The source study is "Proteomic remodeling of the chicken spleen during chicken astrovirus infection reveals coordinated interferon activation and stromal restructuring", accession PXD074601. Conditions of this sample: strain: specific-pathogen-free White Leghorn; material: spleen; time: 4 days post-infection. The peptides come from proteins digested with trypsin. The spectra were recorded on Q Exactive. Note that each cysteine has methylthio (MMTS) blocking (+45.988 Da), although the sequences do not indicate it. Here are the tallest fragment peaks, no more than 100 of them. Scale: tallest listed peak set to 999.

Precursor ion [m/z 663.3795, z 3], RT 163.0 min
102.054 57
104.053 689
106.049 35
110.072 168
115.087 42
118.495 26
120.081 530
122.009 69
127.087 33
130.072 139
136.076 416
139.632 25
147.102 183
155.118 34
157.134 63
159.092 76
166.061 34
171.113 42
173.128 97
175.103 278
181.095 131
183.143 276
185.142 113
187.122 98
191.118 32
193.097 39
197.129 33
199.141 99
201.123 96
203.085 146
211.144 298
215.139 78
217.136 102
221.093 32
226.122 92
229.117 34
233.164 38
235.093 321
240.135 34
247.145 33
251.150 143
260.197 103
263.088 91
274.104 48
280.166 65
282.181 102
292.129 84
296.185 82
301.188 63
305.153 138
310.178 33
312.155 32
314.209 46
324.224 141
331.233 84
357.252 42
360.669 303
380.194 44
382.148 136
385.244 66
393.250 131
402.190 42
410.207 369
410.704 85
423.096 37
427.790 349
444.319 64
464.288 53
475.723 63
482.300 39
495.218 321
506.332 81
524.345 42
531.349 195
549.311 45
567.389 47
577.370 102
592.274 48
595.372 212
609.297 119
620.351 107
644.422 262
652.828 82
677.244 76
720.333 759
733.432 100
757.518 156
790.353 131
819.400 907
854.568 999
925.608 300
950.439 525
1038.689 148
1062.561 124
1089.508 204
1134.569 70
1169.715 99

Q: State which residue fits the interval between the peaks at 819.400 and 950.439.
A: Between the peaks lies a gap of 131.039, matching methionine (M), for which the residue mass is 131.040.

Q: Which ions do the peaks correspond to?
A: y2 260.197; y3 331.233; y4 444.319; y5 531.349; y7 757.518; y8 854.568; y8++ 427.790; y9 925.608; y10 1038.689; y11 1169.715; b2 251.150; b3 380.194; b4 495.218; b5 592.274; b6 720.333; b6++ 360.669; b7 819.400; b7++ 410.207; b8 950.439; b8++ 475.723; b10 1134.569; y3-NH3 314.209; internal-IS-CO 173.128; internal-IS 201.123; internal-PL 211.144; internal-LAP 282.181; internal-ISIA 385.244; internal-PLISI 524.345; Imm-E 102.054; Imm-M 104.053; Imm-H 110.072

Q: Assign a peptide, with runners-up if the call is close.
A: IHEDPQVMLAPLISIALK [99%]

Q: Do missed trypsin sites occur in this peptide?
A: No site was missed.

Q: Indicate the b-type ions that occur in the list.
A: b2, b3, b4, b5, b6, b7, b8 and b10.

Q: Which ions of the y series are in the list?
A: y2, y3, y4, y5, y7, y8, y9, y10 and y11.